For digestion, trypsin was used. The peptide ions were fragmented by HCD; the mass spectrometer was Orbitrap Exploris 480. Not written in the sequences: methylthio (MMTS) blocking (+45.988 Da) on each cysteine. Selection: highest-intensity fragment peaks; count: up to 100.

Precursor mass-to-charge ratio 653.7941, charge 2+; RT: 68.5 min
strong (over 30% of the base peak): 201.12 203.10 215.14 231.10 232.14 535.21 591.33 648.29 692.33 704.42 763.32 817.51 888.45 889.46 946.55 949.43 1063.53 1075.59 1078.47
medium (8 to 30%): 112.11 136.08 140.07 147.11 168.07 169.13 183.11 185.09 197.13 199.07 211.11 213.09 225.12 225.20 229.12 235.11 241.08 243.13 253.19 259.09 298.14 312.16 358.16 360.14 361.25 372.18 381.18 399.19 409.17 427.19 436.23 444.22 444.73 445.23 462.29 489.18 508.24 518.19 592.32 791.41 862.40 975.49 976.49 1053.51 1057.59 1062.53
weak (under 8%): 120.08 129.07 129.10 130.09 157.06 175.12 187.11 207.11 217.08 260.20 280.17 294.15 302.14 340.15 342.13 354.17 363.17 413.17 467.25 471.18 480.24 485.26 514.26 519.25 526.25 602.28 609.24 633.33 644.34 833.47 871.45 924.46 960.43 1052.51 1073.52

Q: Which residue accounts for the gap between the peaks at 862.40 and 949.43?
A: Observed difference: 87.03. Matching residue: serine (S). Residue mass: 87.03.

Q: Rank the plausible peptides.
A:
1. EVESVDLPNCR, 0.99

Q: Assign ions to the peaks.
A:
175.12  y1
201.12  a2
211.11  b2-H2O
229.12  b2
302.14  internal SVD
340.15  b3-H2O
358.16  b3
427.19  b4-H2O
518.19  y4-NH3
526.25  b5-H2O
535.21  y4
648.29  y5
763.32  y6
862.40  y7
949.43  y8
1078.47  y9
Probably co-isolated: ELSSPVTFPDGR, charge 2, m/z 652.83; its peaks: y2 232.14, b2 243.13, y4 444.22, y6 692.33, y7 791.41, y8 888.45, y9 975.49, y10 1062.53, b10 1073.52